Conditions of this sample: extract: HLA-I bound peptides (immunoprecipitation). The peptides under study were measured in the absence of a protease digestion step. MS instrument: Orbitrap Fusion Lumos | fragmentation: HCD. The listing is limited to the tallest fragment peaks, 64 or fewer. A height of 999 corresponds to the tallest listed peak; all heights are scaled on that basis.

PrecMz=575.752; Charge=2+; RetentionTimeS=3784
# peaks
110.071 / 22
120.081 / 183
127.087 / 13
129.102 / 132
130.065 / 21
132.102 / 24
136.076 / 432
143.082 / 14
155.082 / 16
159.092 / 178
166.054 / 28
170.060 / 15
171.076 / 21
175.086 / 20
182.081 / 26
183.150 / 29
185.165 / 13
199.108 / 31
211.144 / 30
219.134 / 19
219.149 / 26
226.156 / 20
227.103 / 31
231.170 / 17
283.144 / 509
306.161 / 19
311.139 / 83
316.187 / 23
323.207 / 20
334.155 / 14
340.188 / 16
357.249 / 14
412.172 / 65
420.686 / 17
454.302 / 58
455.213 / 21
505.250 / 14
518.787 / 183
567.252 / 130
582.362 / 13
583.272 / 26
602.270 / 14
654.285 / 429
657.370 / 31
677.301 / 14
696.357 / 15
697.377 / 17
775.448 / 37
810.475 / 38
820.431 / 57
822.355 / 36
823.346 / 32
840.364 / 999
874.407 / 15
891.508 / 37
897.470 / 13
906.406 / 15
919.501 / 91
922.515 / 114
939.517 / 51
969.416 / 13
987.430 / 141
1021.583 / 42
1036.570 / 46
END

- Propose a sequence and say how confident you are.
  YFWSGRDGY
P(correct): 99%

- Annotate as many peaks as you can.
  120.081 (immonium F), 136.076 (immonium Y), 159.092 (immonium W), 182.081 (y(1)), 283.144 (a(2)), 306.161 (internal FW-CO), 311.139 (b(2)), 334.155 (internal FW), 412.172 (y(7)-NH3++), 420.686 (y(7)++), 567.252 (y(5)), 654.285 (y(6)), 822.355 (y(7)-H2O), 840.364 (y(7)), 969.416 (b(8)), 987.430 (y(8))

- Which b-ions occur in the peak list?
  b2 and b8.

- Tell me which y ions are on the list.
  y1, y5, y6, y7 and y8.

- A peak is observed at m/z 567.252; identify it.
  m/z 567.252, ion y(5), the last 5 residues (GRDGY), charge 1+.

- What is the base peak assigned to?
  m/z 840.364 corresponds to y(7), i.e. the last 7 residues (WSGRDGY), charge 1+.